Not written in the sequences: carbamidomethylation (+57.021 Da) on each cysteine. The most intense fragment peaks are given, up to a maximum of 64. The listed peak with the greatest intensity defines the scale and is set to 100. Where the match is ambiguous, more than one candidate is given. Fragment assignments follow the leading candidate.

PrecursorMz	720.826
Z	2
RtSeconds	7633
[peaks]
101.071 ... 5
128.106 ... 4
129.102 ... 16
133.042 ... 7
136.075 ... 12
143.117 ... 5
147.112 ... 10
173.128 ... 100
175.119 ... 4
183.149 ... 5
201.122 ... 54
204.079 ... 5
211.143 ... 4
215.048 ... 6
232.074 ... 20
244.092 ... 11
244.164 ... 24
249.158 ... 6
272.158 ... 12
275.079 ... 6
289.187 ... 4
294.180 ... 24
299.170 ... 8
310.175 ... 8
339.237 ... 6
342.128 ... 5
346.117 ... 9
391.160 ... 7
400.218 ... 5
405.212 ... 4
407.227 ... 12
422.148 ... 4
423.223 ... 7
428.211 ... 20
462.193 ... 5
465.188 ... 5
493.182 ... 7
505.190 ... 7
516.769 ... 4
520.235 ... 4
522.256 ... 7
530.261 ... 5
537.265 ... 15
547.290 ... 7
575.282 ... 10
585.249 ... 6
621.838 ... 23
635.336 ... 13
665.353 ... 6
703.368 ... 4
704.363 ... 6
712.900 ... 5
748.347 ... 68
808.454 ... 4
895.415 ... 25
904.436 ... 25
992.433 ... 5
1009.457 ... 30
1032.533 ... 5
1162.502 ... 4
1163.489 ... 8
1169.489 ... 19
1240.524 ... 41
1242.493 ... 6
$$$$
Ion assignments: 147.11 y1 +K, 244.16 y2 +P, 407.23 y3 +Y, 522.26 y4 +D, 748.35 y6 +PE, 895.42 y7 +F, 1009.46 y8 +N, 1169.49 y9 +C, 585.25 y9++, 1240.52 y10 +A, 201.12 b2 +TV, 272.16 b3 +A, 129.10 y1-H2O, 992.43 y8-NH3, 173.13 a2, 204.08 internal AC-CO, 232.07 internal AC, 275.08 internal CN, 342.13 internal PED, 346.12 internal ACN, 422.15 internal CNF, 493.18 internal ACNF, 505.19 internal PEDY, 133.04 immonium C(cam), 136.08 immonium Y
ID: TVACNFPEDYPK (confidence 99%)
Modifications: only the fixed ones
Chemical formula: C64H93N15O21S
Matched intensity: 62%
Backbone bonds with an ion: 9 of 11
Measured neutral mass: 1439.637 Da
Order not shown by the fragments: T1-V2, P7-E8

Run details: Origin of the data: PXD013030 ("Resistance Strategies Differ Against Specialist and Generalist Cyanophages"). Sample conditions: organism: Synechococcus; treatment: cyanophage infection. For digestion, trypsin was used. The instrument was Q Exactive, and the fragmentation method was HCD.